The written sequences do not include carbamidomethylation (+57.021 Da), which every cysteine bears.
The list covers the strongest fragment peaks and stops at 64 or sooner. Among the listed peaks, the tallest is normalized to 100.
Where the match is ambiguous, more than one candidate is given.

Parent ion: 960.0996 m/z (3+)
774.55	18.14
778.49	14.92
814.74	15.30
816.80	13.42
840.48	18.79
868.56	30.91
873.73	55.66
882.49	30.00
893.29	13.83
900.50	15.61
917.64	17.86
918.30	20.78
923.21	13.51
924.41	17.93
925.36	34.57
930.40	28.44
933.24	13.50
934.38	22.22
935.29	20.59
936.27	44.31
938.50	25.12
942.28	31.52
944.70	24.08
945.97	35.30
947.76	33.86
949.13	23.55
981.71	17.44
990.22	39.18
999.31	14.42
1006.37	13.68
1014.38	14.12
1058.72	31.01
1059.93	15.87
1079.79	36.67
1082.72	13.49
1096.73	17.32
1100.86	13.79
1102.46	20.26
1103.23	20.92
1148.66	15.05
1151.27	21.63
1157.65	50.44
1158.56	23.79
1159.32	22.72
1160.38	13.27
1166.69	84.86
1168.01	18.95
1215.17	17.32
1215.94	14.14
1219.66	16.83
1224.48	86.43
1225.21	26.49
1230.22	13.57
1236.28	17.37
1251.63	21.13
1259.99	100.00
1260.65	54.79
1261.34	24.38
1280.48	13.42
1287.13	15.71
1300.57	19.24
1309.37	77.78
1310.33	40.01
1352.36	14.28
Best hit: not identified
Precursor neutral mass: 2877.277 Da

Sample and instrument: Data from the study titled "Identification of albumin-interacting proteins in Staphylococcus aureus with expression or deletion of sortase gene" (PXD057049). Taxonomy: Staphylococcus aureus. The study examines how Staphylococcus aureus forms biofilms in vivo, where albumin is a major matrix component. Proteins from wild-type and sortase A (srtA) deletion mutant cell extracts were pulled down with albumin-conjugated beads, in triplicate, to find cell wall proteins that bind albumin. Conditions of this sample: genotype: srtA deletion; treatment: albumin bait; extract: albumin pull-down. Digestion of the proteins employed trypsin. How were the spectra acquired? On LTQ Orbitrap Elite, using CID. Fragment masses are of low resolution, good to about 0.5 m/z.